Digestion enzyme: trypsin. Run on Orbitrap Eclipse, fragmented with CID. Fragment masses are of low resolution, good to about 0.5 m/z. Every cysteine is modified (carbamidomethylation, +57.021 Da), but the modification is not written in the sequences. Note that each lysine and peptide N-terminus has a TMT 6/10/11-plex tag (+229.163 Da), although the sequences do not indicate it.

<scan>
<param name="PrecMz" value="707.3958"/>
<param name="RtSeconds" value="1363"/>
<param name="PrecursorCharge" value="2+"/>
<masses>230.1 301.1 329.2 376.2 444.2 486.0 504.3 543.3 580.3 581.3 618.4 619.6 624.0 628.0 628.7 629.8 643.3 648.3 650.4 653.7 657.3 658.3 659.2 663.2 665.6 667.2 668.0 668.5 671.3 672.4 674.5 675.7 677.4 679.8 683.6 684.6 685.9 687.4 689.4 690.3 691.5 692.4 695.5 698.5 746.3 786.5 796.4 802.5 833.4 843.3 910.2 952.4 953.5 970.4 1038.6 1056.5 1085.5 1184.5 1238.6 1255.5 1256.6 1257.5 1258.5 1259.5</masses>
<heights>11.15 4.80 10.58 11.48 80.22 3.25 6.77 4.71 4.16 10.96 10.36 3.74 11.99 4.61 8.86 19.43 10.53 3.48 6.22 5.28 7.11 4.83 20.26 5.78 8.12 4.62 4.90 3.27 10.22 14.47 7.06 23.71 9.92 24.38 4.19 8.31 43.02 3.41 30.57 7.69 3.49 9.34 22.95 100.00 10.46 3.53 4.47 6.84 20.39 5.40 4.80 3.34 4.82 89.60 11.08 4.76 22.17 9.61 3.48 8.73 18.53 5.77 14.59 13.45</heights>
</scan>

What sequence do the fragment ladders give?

The precursor sits at m/z 707.3958 with charge 2+, so the neutral mass is 1412.777 Da.

For the y series, read from the C-terminus and start from water plus a proton (19.018):
y1 376.2: +357.2 = K(+229.16)
y2 504.3: +128.1 = Q
y3 618.4: +114.1 = N
y4 746.3: +127.9 = Q
y5 833.4: +87.1 = S
y6 970.4: +137.0 = H
y7 1085.5: +115.1 = D
From the final y ion to the whole peptide (MH+): 328.3 = V with the terminal +229.16

b series, read from the N-terminus, beginning at a proton (1.007):
b1 329.2: +328.2 = V with the terminal +229.16
b2 444.2: +115.0 = D
b3 581.3: +137.1 = H
b5 796.4: +215.1 = maybe N + T, or Q + S; order not shown
b6 910.2: +113.8 = N
b7 1038.6: +128.4 = Q
Gap from the last b ion to MH+ - H2O: 357.2 = K(+229.16)

Record: peptide VDHSQNQK, matched; mass 1412.778 Da, calculated.

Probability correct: 99%
Peak identities: y1 376.2 | y2 504.3 | y3 618.4 | y4 746.3 | y5 833.4 | y6 970.4 | y7 1085.5 | y7++ 543.3 | b1 329.2 | b2 444.2 | b3 581.3 | b5 796.4 | b6 910.2 | b7 1038.6 | y6-H2O 952.4 | y6-NH3 953.5 | b4-H2O 650.4 | a1 301.1 | parent-H2O++ 698.5